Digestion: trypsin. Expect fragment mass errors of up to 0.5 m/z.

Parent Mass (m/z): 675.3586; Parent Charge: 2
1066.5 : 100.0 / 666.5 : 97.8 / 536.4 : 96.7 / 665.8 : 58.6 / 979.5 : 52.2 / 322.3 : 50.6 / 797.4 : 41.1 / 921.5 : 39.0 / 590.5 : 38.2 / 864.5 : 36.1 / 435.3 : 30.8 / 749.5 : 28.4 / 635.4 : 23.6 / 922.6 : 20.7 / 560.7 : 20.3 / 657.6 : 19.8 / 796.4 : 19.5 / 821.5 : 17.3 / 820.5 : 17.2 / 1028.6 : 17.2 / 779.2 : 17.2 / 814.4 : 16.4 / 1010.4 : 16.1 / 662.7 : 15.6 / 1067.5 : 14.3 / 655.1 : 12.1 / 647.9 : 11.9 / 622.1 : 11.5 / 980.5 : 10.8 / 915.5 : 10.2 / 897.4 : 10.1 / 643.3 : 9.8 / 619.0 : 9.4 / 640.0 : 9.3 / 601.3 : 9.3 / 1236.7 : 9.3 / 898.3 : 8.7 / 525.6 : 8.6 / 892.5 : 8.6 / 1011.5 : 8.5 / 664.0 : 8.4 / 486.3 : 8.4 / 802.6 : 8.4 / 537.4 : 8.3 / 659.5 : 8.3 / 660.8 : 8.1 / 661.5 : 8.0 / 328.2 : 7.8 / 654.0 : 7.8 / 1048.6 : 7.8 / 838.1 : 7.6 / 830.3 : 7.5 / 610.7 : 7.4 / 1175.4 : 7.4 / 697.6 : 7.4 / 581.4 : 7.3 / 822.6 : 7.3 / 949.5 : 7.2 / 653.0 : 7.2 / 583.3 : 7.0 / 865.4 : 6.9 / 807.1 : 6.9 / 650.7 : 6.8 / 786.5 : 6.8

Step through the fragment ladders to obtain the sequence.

Precursor record: m/z 675.3586 | charge 2+ | neutral mass 1348.703 Da.

Starting from water plus a proton (19.018), the y series reads from the C-terminus:
y2 322.3: +303.3 = possibly F + R, or M(+15.99) + R (order not shown)
y3 435.3: +113.0 = L/I
y4 536.4: +101.1 = T
y5 635.4: +99.0 = V
y6 749.5: +114.1 = N
y7 864.5: +115.0 = D
y8 979.5: +115.0 = D
y9 1066.5: +87.0 = S
y11 1236.7: +170.2 = possibly A + V, or G + L/I (order not shown)
Gap between the last y ion and the whole peptide (MH+): 113.0 = L/I

Series: b; read from: N-terminus; start: a proton (1.007):
b 486.3: +485.3 = an unread stretch
b 601.3: +115.0 = D
b 814.4: +213.1 = possibly G + R, or N + V (order not shown)
b 915.5: +101.1 = T
b 1028.6: +113.1 = L/I
The gap from the last b ion to the whole peptide (MH+, less water) is 303.1, which corresponds to possibly F + R, or M(+15.99) + R (order not shown)

Together the steps give L<170.2>SDDNVTL<303.3>, with each open stretch written as its mass. Leu and Ile weigh the same, so both are written L.

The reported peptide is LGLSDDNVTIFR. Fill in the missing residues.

170.2 Da is GL, whose residues add up to 170.106.
303.3 Da is FR, whose residues add up to 303.170.
Calculated mass 1348.699 Da; observed 1348.703 Da.

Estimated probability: 99%
Assigned peaks: 322.3 [y2], 435.3 [y3], 486.3 [b5], 536.4 [y4], 537.4 [y4 iso1], 581.4 [y10-H2O++], 583.3 [b6-H2O], 590.5 [y10++], 601.3 [b6], 619.0 [y11++], 635.4 [y5], 666.5 [precursor-H2O++], 749.5 [y6], 786.5 [a8], 796.4 [b8-H2O], 797.4 [b8-NH3], 814.4 [b8], 864.5 [y7], 865.4 [y7 iso1], 915.5 [b9], 979.5 [y8], 980.5 [y8 iso1], 1028.6 [b10], 1048.6 [y9-H2O], 1066.5 [y9], 1067.5 [y9 iso1], 1236.7 [y11]